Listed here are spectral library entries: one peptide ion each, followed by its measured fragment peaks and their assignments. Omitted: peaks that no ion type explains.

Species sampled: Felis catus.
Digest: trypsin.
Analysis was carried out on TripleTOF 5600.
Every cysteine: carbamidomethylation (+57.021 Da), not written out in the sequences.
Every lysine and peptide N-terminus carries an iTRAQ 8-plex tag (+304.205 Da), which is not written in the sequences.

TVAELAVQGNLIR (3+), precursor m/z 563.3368
158.091/61 [y1-NH3]  171.111/29 [internal VA]  175.117/257 [y1]  186.085/50 [internal QG]  201.085/71 [internal AE]  228.132/57 [internal VQ]
271.174/66 [y2-NH3]  288.202/65 [y2]  300.128/90 [internal QGN]  384.260/33 [y3-NH3]  401.284/48 [y3]  406.255/270 [b1]
413.212/37 [internal QGNL]  477.332/60 [a2]  487.312/144 [b2-H2O]  498.302/76 [y4-NH3]  505.323/365 [b2]  515.325/49 [y4]
548.365/49 [a3]  555.325/33 [y5-NH3]  558.353/32 [b3-H2O]  572.351/455 [y5]  576.363/464 [b3]  677.412/137 [a4]
683.389/140 [y6-NH3]  687.406/30 [b4-H2O]  700.410/483 [y6]  705.408/999 [b4]  799.478/396 [y7]  818.494/258 [b5]
870.513/288 [y8]  889.531/124 [b6]  983.612/53 [y9]
Conf.: confident